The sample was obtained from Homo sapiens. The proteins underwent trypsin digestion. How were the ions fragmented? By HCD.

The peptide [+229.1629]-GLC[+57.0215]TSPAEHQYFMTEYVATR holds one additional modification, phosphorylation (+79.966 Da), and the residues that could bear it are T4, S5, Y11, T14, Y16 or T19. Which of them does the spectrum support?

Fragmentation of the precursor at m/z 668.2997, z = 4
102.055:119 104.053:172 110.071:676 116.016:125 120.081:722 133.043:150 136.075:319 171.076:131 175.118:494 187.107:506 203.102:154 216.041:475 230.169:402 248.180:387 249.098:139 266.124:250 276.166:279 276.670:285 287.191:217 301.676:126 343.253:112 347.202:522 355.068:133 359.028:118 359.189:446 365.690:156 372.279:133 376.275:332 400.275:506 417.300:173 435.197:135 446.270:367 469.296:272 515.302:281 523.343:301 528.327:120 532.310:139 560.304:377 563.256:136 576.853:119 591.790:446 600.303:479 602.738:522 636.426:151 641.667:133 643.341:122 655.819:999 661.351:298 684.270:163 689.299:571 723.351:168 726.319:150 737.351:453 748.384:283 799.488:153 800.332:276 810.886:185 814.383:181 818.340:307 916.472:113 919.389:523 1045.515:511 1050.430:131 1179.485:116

Take y5+ at 689.299 and y6+ at 818.340: this evidence fits Y16 and not T14. The observation of y2+ at 276.166, y3+ at 347.202 and y4+ at 446.270 is consistent with Y16 and inconsistent with T19. Evidence: y5+ at 689.299, b11++ at 737.351 and y7+ at 919.389. Fits Y16. Does not fit Y11. The modified site is Y16, giving [+229.1629]-GLC[+57.0215]TSPAEHQYFMTEY[+79.9663]VATR.

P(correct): 99%
Peaks accounted for: imm. E = 102.055 | imm. M = 104.053 | imm. H = 110.071 | imm. F = 120.081 | imm. C(cam) = 133.043 | imm. Y = 136.075 | y1+ = 175.118 | imm. Y(ph) = 216.041 | whole tag = 230.169 | int HQ = 266.124 | y2+ = 276.166 | b1+ = 287.191 | y3+ = 347.202 | a2+ = 372.279 | b2+ = 400.275 | int PAEH = 435.197 | y4+ = 446.270 | a3+ = 532.310 | b3+ = 560.304 | int PAEHQ = 563.256 | b9++ = 591.790 | b4-H2O+ = 643.341 | b10++ = 655.819 | b4+ = 661.351 | y5+ = 689.299 | int PAEHQY = 726.319 | b11++ = 737.351 | b5+ = 748.384 | y6-H2O+ = 800.332 | b12++ = 810.886 | y6+ = 818.340 | b7+ = 916.472 | y7+ = 919.389 | b8+ = 1045.515 | y8+ = 1050.430 | y9-H2O+ = 1179.485